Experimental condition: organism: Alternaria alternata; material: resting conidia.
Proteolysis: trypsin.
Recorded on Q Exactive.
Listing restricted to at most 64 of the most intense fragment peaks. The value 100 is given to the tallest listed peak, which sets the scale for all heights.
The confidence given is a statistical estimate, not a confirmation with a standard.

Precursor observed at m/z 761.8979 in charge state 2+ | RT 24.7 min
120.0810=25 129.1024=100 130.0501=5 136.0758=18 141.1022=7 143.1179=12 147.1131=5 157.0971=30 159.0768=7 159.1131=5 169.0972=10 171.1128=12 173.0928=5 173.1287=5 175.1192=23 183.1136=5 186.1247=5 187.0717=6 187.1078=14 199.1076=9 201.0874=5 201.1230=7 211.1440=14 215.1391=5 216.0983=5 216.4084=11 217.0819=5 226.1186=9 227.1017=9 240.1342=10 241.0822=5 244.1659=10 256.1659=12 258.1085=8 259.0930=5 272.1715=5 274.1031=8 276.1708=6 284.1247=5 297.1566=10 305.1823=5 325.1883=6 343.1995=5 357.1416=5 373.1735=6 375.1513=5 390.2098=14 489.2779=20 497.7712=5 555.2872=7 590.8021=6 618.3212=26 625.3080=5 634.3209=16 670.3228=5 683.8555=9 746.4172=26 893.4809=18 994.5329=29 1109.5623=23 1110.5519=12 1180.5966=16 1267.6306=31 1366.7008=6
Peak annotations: 175.12: y1+ | 390.21: y3+ | 489.28: y4+ | 618.32: y5+ | 746.42: y6+ | 893.48: y7+ | 994.53: y8+ | 497.77: y8++ | 1109.56: y9+ | 555.29: y9++ | 1180.60: y10+ | 590.80: y10++ | 1267.63: y11+ | 634.32: y11++ | 1366.70: y12+ | 683.86: y12++ | 157.10: b2+ | 256.17: b3+ | 343.20: b4+ | 625.31: y11-H2O++ | 325.19: b4-H2O+ | 129.10: a2+ | 159.08: int SA | 159.11: int VS-CO | 169.10: int VS-H2O | 187.07: int AD | 187.11: int VS | 216.10: int SQ | 217.08: int DT | 274.10: int SAD | 276.17: int FK | 373.17: int VSAD | 375.15: int SADT | 120.08: Imm-F
Leading candidate: GVVSADTFKEVSQR
Probability correct: 99%
Molecular formula: C65H107N19O23
Bonds covered: 11 of 13
Observed mass: 1521.781 Da